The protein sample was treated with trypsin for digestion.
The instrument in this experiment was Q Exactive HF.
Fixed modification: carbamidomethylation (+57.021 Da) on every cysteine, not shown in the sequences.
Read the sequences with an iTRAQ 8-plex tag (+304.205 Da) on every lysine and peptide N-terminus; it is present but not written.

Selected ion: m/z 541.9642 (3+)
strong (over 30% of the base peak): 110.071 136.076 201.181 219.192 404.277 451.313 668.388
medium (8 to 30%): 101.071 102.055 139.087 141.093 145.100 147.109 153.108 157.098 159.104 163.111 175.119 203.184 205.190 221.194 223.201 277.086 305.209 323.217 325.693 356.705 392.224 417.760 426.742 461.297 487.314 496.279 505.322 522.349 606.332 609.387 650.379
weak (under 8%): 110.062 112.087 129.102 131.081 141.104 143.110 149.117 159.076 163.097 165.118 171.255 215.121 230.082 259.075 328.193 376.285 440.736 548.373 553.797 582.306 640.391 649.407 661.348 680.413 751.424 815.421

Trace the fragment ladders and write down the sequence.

The precursor is at m/z 541.9642, its charge is 3+, and its neutral mass is 1622.871 Da.

The y ladder begins at 19.018 (water plus a proton) and is read from the C-terminus:
y1 451.313: +432.295 = K(+304.21)
y2 522.349: +71.036 = A
y3 609.387: +87.038 = S
y4 680.413: +71.026 = A
From the final y ion to the full peptide (MH+): 943.47 = a gap, left open

With a proton (1.007) as the starting point, the b ladder from the N-terminus reads:
b1 404.277: +403.270 = V with the terminal +304.21
b2 505.322: +101.045 = T
b3 668.388: +163.066 = Y
b4 815.421: +147.033 = M(+15.99)

Between the cleavages of b 815.421 and y 680.413, by the precursor mass: 129.05 = E

Match = VTYM(+15.99)EASAK, mass (calc.) = 1622.880 Da.

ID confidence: confident
Annotated peaks: 136.076 imm. Y, 404.277 b1, 451.313 y1, 668.388 b3, 487.314 b2-18, 505.322 b2, 305.209 whole tag, 609.387 y3, 522.349 y2, 102.055 imm. E, 650.379 b3-18, 815.421 b4, 640.391 a3, 751.424 b4-64, 680.413 y4, 376.285 a1